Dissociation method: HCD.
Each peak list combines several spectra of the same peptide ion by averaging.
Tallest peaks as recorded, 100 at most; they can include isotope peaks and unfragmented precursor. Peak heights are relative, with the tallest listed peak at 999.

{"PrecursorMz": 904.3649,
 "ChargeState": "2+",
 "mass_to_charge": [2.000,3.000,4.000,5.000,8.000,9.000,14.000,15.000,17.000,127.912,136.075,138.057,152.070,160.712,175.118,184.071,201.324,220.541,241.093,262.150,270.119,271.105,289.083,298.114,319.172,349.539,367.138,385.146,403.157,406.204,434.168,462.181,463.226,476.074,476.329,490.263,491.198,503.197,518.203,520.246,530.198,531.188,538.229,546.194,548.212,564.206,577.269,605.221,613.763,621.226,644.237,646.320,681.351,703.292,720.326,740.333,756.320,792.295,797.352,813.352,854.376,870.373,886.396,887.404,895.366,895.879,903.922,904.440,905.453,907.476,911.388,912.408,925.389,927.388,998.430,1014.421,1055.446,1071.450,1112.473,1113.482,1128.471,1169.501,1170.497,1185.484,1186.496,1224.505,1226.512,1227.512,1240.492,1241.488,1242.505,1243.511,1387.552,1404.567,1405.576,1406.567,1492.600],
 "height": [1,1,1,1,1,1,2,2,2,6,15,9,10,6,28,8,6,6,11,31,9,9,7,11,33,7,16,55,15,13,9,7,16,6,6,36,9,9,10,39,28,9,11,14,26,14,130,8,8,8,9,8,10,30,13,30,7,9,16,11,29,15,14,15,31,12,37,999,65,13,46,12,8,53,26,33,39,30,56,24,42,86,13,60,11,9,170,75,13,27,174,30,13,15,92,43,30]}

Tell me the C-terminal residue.
Arginine (R)

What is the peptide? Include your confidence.
1. GGSGGSYGGGGSG[Oxidation]GGYGGGSGSR 99%

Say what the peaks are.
[(136.075, "Y immonium"), (175.118, "y1"), (184.071, "b3-H2O"), (241.093, "b4-H2O"), (262.150, "y2"), (298.114, "b5-H2O"), (319.172, "y3"), (385.146, "b6-H2O"), (403.157, "b6"), (406.204, "y4"), (463.226, "y5"), (520.246, "y6"), (548.212, "b7-H2O"), (577.269, "y7"), (703.292, "y17++"), (740.333, "y8"), (797.352, "y9"), (854.376, "y10"), (895.366, "parent-H2O++"), (895.879, "parent-H2O++ iso1"), (927.388, "y11"), (1014.421, "y12"), (1071.450, "y13"), (1128.471, "y14"), (1185.484, "y15"), (1186.496, "y15 iso1"), (1224.505, "y16-H2O"), (1242.505, "y16"), (1243.511, "y16 iso1"), (1387.552, "y17-H2O"), (1405.576, "y17"), (1406.567, "y17 iso1"), (1492.600, "y18")]

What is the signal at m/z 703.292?
m/z 703.292 is identified as y17++, representing the last 17 residues (YGGGGSGGGYGGGSGSR), charge 2+.

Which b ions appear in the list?
b6.

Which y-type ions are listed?
y1, y2, y3, y4, y5, y6, y7, y8, y9, y10, y11, y12, y13, y14, y15, y16, y17 and y18.